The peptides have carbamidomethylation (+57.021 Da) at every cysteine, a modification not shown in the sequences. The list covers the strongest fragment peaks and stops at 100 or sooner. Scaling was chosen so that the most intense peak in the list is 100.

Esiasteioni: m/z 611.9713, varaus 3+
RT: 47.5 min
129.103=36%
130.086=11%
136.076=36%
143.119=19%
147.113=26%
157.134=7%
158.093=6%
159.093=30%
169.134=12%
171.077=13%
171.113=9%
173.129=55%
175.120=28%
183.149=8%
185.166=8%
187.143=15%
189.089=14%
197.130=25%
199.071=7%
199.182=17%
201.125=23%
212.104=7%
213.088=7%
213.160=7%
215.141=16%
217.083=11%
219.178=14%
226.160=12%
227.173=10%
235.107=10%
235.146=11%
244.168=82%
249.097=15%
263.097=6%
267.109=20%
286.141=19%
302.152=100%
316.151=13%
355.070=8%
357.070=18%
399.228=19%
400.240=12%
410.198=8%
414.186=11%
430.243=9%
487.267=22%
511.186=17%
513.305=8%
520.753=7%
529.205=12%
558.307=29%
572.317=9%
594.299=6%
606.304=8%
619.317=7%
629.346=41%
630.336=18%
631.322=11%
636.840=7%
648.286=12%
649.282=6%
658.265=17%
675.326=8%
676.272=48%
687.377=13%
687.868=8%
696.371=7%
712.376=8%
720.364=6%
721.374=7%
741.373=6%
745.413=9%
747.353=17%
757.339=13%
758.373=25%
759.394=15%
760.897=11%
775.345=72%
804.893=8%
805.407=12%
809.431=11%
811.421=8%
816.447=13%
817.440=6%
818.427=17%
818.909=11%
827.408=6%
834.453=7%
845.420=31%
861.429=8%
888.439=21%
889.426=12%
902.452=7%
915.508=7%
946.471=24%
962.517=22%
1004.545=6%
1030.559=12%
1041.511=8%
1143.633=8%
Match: EHFDFVLTSEAAGWPK
Reliability: 99%
Modified residues: none
Chemical formula: C86H120N20O25
Calculated mass: 1832.8733 Da
Error: +10.2 ppm
Cleavages seen: 13 of 15
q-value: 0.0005
Taxon: Homo sapiens
Order not shown by the fragments: E1-H2, F3-D4
Ion assignments: y1-18 129.103, y1-17 130.086, y1 147.113, imm. W 159.093, y2 244.168, b2-18 249.097, b2 267.109, y3 430.243, y4 487.267, b4-18 511.186, b4 529.205, y5 558.307, y6 629.346, b5-18 658.265, b5 676.272, a6 747.353, b6-18 757.339, y7 758.373, b6 775.345, y8-18 827.408, y8 845.420, b7 888.439, y9 946.471

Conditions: Sample: Homo sapiens. The proteins underwent trypsin digestion. Fragmentation by HCD; spectra measured on Q Exactive HF.